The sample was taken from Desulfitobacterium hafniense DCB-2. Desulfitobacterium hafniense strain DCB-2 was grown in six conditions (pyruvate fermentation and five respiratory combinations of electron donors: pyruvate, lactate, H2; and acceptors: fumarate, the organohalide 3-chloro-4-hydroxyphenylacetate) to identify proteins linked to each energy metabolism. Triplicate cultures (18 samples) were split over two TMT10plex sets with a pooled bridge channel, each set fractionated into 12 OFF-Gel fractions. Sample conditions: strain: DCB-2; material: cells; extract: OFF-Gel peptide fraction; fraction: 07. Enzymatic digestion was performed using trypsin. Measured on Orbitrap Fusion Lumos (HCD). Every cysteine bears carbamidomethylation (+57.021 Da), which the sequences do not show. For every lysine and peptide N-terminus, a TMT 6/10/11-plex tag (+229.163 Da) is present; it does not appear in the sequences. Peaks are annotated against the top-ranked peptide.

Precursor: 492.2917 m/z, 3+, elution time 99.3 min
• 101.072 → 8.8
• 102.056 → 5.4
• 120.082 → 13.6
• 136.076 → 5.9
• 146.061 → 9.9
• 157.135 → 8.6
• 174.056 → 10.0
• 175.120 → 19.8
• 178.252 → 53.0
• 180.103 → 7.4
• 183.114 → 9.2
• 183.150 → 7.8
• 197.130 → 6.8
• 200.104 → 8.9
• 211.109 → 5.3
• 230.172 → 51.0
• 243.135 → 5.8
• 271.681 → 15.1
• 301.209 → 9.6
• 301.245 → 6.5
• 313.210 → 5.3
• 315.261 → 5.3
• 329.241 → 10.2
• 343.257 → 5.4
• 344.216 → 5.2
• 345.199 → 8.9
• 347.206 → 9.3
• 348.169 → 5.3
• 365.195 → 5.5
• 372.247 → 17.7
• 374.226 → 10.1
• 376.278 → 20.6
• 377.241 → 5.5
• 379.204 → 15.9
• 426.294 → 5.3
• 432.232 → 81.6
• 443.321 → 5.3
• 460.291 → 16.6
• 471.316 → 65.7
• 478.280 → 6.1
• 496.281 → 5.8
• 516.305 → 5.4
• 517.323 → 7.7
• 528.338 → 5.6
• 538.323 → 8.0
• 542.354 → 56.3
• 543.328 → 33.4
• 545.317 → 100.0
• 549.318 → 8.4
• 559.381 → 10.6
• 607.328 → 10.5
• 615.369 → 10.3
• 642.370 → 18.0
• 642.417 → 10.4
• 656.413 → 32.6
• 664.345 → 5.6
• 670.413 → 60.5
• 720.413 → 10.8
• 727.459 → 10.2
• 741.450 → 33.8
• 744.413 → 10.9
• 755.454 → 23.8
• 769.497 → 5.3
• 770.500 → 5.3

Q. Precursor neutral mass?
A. Evaluating 3 × (m/z − 1.00728) gives 1473.853 Da.

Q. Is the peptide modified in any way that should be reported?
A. Yes. Modification entry: oxidation on M7.

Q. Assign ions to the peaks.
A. 175.12 is y1, 230.17 is cleaved tag, 347.21 is y3, 432.23 is b2, 460.29 is y4, 517.32 is a3, 543.33 is y5-CH4SO, 545.32 is b3, 607.33 is y5, 642.37 is b4, 656.41 is y6-CH4SO, 720.41 is y6, 727.46 is a5, 755.45 is b5, 769.50 is y7-CH4SO

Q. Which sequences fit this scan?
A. SDIPIIM(+15.99)LTAR (confident, 99%)